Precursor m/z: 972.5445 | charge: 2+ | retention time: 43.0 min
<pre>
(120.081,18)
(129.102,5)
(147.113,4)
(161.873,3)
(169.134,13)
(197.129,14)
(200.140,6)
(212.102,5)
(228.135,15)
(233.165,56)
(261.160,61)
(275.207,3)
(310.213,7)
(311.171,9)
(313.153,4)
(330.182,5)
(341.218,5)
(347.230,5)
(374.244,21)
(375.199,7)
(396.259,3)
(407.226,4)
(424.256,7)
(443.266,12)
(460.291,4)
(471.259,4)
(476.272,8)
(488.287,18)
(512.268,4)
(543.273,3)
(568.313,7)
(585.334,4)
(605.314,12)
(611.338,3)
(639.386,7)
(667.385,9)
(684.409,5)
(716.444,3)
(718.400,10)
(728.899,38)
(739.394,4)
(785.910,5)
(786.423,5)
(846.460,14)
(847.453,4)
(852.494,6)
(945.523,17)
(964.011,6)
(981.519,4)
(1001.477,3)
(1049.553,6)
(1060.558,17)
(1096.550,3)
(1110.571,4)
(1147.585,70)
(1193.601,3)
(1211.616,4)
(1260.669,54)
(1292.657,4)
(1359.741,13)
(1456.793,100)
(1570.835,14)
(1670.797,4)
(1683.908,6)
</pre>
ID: FILNPVLSDVQIEETVK (99%)
Modifications: none; Monoisotopic mass: 1943.0615 Da; Precursor mass error: +6.6 ppm; Matched intensity: 85%; Cleavages seen: 14 of 16; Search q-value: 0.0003; Source protein: Small ribosomal subunit protein bS6 (rpsF, F0RHN7); Neutral mass: 1943.074 Da; Residues whose order the peaks leave open: F1-I2, T15-V16
Explained peaks: {"120.081": "immonium F", "129.102": "y1-18", "147.113": "y1", "169.134": "internal PV-28", "197.129": "internal PV", "200.140": "internal LN-28", "212.102": "internal NP", "228.135": "internal LN", "233.165": "a2", "261.160": "b2", "310.213": "internal PVL", "311.171": "internal NPV", "341.218": "internal ILN", "347.230": "y3", "374.244": "b3", "424.256": "internal LNPV", "460.291": "a4", "471.259": "b4-17", "476.272": "y4", "488.287": "b4", "568.313": "b5-17", "585.334": "b5", "605.314": "y5", "611.338": "internal PVLSDV", "667.385": "b6-17", "684.409": "b6", "718.400": "y6", "728.899": "y13^2+", "846.460": "y7", "945.523": "y8", "1060.558": "y9", "1147.585": "y10", "1260.669": "y11", "1359.741": "y12", "1456.793": "y13", "1570.835": "y14", "1683.908": "y15"}

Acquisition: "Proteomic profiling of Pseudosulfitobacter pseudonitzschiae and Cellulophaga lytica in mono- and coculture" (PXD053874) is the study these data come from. The study covers Cellulophaga lytica and Pseudosulfitobacter pseudonitzschiae. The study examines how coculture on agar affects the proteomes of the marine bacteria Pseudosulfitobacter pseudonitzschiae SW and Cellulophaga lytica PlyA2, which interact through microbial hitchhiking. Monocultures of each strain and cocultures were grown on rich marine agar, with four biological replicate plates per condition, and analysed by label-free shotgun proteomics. Experimental condition: material: cells from agar colonies; medium: RMAR agar (1.2% agar). The protease used was trypsin. The fragmentation method was HCD, and the measurements were made on Orbitrap Exploris 480.